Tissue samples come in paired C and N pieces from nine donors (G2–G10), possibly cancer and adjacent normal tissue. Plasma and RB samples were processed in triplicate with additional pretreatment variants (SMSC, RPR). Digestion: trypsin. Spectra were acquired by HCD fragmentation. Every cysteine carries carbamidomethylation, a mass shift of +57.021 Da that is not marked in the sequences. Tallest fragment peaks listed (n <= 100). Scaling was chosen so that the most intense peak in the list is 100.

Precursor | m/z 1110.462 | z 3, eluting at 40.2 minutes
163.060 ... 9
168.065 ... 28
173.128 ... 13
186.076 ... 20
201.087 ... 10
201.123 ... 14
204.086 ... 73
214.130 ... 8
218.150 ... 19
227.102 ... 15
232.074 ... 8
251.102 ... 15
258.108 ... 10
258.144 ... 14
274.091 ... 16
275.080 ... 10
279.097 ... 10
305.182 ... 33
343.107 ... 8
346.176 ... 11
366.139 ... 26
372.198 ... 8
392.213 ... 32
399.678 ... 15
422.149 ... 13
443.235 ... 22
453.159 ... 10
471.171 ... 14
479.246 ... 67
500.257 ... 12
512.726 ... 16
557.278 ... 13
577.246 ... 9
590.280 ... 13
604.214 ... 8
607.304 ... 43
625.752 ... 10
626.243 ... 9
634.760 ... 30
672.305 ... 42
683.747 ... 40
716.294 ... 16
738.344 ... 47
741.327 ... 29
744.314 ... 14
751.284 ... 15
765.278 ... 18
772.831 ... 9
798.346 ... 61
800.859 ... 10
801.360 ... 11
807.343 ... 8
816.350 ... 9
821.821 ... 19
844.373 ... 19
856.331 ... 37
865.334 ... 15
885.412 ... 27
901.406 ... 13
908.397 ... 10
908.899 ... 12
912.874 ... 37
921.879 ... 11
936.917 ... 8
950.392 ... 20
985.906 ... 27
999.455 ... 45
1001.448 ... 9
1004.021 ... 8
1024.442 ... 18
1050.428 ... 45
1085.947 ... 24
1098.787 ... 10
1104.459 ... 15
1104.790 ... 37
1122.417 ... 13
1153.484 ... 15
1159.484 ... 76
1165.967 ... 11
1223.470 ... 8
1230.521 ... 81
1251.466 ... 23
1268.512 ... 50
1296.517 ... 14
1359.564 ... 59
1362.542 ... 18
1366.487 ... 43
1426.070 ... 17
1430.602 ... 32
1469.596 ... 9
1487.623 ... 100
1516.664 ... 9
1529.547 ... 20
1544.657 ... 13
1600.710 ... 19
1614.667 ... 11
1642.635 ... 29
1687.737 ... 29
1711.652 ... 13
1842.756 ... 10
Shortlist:
- RGTGAGGDS(+79.97)GPEEDYLSLGAEACNFMQSSSAK (very strong, 98%)
Calculated monoisotopic mass: 3328.3650 Da
Intensity explained: 85%
Backbone bonds with an ion: 25 of 31
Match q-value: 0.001
Precursor neutral mass: 3328.364 Da
Stretches of unproven order: R1-G2, T3-G4, S9-E12, A31-K32
Fragment annotation:
201.087	internal AE
201.123	y2-NH3
214.130	b2
218.150	y2
227.102	internal PE
232.074	internal AC
251.102	internal DY-CO
258.108	internal GAE
258.144	internal SLG
275.080	internal CN
279.097	internal DY
305.182	y3
372.198	b4
392.213	y4
399.678	b10-H3PO4++
422.149	internal CNF
443.235	b5
471.171	internal PEED
479.246	y5
500.257	b6
512.726	b12-H3PO4++
557.278	b7
577.246	b13-H3PO4++
590.280	y6-NH3
607.304	y6
634.760	b14-H3PO4++
672.305	b8
683.747	b14++
716.294	b15-H3PO4++
738.344	y7
741.327	b9-H3PO4
744.314	y14++
765.278	b15++
772.831	b16-H3PO4++
798.346	b10-H3PO4
800.859	y15++
801.360	y15++ isotope
816.350	b17-H3PO4++
821.821	b16++
844.373	y16++
856.331	b17-H2O++
865.334	b17++
885.412	y8
901.406	b19-H3PO4++
912.874	b18-H2O++
921.879	b18++
936.917	b20-H3PO4++
950.392	b19++
985.906	b20++
999.455	y9
1001.448	b21-H3PO4++
1024.442	b12-H3PO4
1050.428	b21++
1085.947	b22++
1104.459	prec-H2O+++
1104.790	prec-NH3+++
1122.417	b12
1153.484	b13-H3PO4
1159.484	y10
1165.967	b23++
1223.470	a13
1230.521	y11
1251.466	b13
1268.512	b14-H3PO4
1296.517	b25++
1359.564	y12
1366.487	b14
1426.070	b27++
1430.602	y13
1469.596	b28++
1487.623	y14
1529.547	b15
1544.657	b16-H3PO4
1600.710	y15
1642.635	b16
1687.737	y16
1711.652	b17-H2O
1842.756	b18